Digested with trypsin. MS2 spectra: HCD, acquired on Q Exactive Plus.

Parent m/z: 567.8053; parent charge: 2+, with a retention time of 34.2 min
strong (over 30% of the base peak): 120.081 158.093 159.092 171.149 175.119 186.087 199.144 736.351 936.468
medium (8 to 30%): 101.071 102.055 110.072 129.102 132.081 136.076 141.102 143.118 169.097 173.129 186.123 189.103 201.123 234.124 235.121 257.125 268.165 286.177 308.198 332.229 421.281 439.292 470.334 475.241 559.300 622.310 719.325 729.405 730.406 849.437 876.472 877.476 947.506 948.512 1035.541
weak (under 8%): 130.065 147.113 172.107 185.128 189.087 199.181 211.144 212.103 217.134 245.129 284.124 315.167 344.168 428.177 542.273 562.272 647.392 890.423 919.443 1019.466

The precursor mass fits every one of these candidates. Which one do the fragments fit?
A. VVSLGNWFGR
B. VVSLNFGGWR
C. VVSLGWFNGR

Final answer: B, VVSLNFGGWR.

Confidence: very high
Peaks accounted for: {"y1": 175.119, "y4": 475.241, "y5": 622.310, "y6": 736.351, "y7": 849.437, "y8": 936.468, "y9": 1035.541, "b2": 199.144, "b3": 286.177, "y1-NH3": 158.093, "y2-NH3": 344.168, "y6-NH3": 719.325, "y8-NH3": 919.443, "b3-H2O": 268.165, "a2": 171.149, "int(SL-CO)": 173.129, "int(SL)": 201.123, "int(SLN)": 315.167, "F immonium": 120.081, "W immonium": 159.092}